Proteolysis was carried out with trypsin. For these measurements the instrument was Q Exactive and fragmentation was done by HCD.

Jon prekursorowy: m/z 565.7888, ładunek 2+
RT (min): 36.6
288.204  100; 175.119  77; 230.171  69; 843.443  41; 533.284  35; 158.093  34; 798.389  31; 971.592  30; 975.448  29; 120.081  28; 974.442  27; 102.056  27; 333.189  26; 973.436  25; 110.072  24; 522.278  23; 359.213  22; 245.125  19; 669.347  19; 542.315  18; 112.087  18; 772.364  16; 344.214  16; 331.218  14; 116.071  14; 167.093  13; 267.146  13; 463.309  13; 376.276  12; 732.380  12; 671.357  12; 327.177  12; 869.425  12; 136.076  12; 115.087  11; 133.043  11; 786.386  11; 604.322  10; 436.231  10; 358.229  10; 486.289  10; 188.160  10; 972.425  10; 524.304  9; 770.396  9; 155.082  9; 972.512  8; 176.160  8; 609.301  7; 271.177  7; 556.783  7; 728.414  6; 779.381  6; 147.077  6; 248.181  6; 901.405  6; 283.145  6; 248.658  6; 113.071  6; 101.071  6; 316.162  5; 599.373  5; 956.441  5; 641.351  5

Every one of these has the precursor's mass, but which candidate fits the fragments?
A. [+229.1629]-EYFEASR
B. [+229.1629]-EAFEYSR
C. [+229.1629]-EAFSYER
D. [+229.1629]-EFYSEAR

[+229.1629]-EYFEASR, option A.

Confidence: 99%
Marked peaks: 102.056 is imm. E, 112.087 is imm. R-NH3, 120.081 is imm. F, 136.076 is imm. Y, 158.093 is y1-NH3, 175.119 is y1, 230.171 is tag ion, 245.125 is y2-NH3, 316.162 is y3-NH3, 331.218 is a1, 333.189 is y3, 359.213 is b1, 522.278 is b2, 556.783 is precursor-H2O++, 609.301 is y5, 641.351 is a3, 669.347 is b3, 770.396 is a4, 772.364 is y6, 798.389 is b4, 869.425 is b5